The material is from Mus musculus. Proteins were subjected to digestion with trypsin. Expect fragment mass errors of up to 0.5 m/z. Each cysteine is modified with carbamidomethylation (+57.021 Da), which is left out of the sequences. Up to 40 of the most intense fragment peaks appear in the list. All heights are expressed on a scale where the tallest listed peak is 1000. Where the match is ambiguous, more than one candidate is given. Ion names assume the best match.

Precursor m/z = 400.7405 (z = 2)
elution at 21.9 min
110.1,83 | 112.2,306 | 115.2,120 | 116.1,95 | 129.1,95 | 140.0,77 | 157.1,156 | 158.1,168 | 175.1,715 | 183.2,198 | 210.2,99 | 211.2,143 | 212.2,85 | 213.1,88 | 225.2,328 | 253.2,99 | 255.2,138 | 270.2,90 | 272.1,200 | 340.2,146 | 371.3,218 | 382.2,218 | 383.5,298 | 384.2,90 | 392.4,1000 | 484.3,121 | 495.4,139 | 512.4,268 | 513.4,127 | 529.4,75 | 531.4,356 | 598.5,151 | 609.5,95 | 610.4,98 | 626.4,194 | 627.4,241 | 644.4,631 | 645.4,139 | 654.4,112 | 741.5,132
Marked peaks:
- y1 +R, 175.1
- y2 +P, 272.1
- y5 +TSA, 531.4
- y6 +L, 644.4
- b2 +RL, 270.2
- b3 +T, 371.3
- b5 +SA, 529.4
- b6 +P, 626.4
- y1-H2O, 157.1
- y1-NH3, 158.1
- y2-NH3, 255.2
- y6-NH3, 627.4
- b2-NH3, 253.2
- b5-NH3, 512.4
- b6-NH3, 609.5
- a1, 129.1
- y6 iso1, 645.4
Plausible peptides:
* RLTSAPR: confident
Modified residues: none; Share of listed intensity explained: 48%; Cleavages seen: 5 of 6; Measured neutral mass: 799.466 Da; Order taken from the database: S4-A5